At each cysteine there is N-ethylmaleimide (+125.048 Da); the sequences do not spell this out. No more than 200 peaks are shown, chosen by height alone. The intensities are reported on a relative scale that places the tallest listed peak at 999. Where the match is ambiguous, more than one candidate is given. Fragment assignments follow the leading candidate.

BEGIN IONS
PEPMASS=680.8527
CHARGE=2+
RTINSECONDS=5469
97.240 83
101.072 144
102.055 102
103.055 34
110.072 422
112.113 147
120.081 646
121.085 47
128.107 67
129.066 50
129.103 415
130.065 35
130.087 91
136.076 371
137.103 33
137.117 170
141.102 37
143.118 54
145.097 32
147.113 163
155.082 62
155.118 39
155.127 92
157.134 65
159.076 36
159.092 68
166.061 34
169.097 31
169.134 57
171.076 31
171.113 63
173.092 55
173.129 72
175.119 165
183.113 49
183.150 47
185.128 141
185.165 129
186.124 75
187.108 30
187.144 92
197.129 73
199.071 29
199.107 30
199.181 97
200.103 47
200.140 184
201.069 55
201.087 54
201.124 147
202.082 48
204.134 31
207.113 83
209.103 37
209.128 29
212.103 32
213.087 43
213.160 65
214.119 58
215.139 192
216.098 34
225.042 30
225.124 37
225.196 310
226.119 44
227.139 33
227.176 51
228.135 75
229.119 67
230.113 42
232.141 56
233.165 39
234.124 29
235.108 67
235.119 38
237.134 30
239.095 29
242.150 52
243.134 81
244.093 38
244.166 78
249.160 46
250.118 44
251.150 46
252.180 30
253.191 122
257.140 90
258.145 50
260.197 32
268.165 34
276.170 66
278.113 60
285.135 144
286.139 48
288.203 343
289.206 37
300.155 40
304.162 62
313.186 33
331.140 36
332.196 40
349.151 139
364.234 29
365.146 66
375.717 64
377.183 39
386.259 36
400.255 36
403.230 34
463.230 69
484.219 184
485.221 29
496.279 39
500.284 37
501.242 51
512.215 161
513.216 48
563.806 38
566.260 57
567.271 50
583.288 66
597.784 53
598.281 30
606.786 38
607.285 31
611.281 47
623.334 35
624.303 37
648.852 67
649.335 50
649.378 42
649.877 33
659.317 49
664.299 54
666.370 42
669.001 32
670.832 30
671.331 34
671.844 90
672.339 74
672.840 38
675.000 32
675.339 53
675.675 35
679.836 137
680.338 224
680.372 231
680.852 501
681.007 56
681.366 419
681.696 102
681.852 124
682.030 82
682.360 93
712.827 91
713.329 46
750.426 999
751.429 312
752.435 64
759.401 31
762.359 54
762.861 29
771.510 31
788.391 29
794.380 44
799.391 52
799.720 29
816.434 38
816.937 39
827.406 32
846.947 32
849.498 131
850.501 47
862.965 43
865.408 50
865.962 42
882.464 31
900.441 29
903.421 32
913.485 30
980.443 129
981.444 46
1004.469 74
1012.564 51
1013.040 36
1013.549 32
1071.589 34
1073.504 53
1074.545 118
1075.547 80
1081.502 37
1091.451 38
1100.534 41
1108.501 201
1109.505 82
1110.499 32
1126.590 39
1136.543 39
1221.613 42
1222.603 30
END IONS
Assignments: immonium H at 110.072 | immonium F at 120.081 | immonium F isotope at 121.085 | immonium Y at 136.076 | y1 at 175.119 | a2 at 207.113 | b2 at 235.108 | y2 at 288.203 | y2 isotope at 289.206 | b3-H2O at 331.140 | b3 at 349.151 | int. SNY at 365.146 | y6^2+ at 375.717 | int. NYV at 377.183 | y3 at 403.230 | int. PHLD at 463.230 | a4 at 484.219 | a4 isotope at 485.221 | b4 at 512.215 | b4 isotope at 513.216 | y9^2+ at 563.806 | a5 at 583.288 | b5 at 611.281 | prec-H2O^2+ at 671.844 | prec^2+ at 680.852 | y6 at 750.426 | y6 isotope at 751.429 | y6 2nd isotope at 752.435 | y7 at 849.498 | y7 isotope at 850.501 | y8 at 1012.564 | b9 at 1073.504
What it could be:
1) FSNYVPHLDLR (prob. 0.98)
PTMs: none
Formula: C63H93N17O17
Monoisotopic mass: 1359.6935 Da
Error: -2.0 ppm
Intensity explained: 33%
Bond coverage: 7 of 10
Species: Drosophila melanogaster

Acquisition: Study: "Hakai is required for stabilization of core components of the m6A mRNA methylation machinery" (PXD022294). Organism(s): Drosophila melanogaster. Proteins were digested with trypsin. Measured on Q Exactive Plus (HCD).